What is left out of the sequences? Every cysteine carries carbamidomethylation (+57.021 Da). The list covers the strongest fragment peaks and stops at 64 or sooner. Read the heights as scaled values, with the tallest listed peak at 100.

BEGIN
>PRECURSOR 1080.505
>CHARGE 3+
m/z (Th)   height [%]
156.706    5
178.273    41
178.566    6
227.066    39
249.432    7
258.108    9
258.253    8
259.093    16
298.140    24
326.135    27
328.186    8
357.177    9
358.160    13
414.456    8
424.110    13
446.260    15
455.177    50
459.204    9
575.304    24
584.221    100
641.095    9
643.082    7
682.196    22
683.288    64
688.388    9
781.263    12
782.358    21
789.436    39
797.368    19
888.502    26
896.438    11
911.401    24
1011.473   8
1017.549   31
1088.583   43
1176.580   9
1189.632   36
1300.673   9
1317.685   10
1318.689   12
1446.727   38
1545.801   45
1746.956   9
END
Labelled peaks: {"446.260": "y4", "575.304": "y5 +E", "688.388": "y6 +I", "789.436": "y7 +T", "888.502": "y8 +V", "1017.549": "y9 +E", "1088.583": "y10 +A", "1189.632": "y11 +T", "1317.685": "y12 +Q", "1446.727": "y13 +E", "1545.801": "y14 +V", "424.110": "b3 +[Acetyl]-S[Phospho]DV", "682.196": "b5 +EE", "781.263": "b6 +V", "1300.673": "y12-NH3", "227.066": "b2-H3PO4", "326.135": "b3-H3PO4", "455.177": "b4-H3PO4", "584.221": "b5-H3PO4", "683.288": "b6-H3PO4", "782.358": "b7-H3PO4", "911.401": "b8-H3PO4", "258.108": "QE internal", "259.093": "EE internal", "328.186": "EVV internal", "357.177": "EVQ internal", "358.160": "VEE internal", "459.204": "EETV internal", "1318.689": "y12 iso1"}
Proposed peptides:
  [Acetyl]-S[Phospho]DVEEVVEVQEETVVEQTAEVTIEDALK (prob. 0.99)
Explained intensity: 82%; Cleavages seen: 14 of 27; Observed mass: 3238.493 Da; Residues whose order the peaks leave open: S1-V3, V7-V14, D25-K28

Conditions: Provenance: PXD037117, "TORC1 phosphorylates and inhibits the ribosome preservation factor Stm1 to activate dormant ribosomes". The study's record names Saccharomyces cerevisiae and Homo sapiens. Sample conditions: extract: phosphopeptides (Fe(III)-IMAC enrichment). The experiment used Orbitrap Fusion Lumos as its mass spectrometer.